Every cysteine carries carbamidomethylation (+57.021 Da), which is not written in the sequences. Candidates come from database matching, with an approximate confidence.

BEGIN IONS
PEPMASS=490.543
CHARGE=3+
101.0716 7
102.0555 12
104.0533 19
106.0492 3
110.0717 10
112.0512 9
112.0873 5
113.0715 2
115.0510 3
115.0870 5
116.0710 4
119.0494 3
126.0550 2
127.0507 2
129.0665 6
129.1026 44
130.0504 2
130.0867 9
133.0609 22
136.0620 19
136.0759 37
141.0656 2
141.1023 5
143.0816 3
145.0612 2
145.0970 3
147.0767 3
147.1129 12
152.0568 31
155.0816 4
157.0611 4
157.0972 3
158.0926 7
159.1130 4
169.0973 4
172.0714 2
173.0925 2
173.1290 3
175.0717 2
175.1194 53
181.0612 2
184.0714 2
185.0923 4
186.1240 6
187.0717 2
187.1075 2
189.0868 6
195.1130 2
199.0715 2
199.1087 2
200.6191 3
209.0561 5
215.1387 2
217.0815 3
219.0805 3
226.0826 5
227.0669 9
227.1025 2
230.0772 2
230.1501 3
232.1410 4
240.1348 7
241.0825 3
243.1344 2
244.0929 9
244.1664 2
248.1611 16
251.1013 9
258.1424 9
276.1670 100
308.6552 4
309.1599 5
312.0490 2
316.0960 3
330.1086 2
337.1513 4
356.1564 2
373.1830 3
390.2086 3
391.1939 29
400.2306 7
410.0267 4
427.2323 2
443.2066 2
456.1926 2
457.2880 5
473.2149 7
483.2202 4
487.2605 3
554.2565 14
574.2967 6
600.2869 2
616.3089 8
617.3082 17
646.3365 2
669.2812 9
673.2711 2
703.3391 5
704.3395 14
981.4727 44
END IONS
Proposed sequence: DQKEEGNDYDTR (confidence 0.99)
PTMs: none; Formula: C58H88N18O27; Explained intensity: 37%; Bond coverage: 6 of 11; Organism: Homo sapiens; Order not fixed by the main ion series: D1-Q2, K3-N7
Ion assignments: 101.0716 [Q immonium], 102.0555 [E immonium], 112.0873 [R-17 immonium], 136.0759 [Y immonium], 158.0926 [y_1-17], 175.1194 [y_1], 226.0826 [b_2-18], 227.0669 [b_2-17], 244.0929 [b_2], 276.1670 [y_2], 373.1830 [y_3-18], 391.1939 [y_3], 483.2202 [b_4-18], 554.2565 [y_4], 669.2812 [y_5]

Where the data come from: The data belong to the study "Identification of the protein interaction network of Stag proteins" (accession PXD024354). Source species: Homo sapiens. Proteolysis: trypsin. Mass spectrometer: Q Exactive. Multiply charged fragments may be listed at their singly charged m/z, since the data were charge-deconvoluted.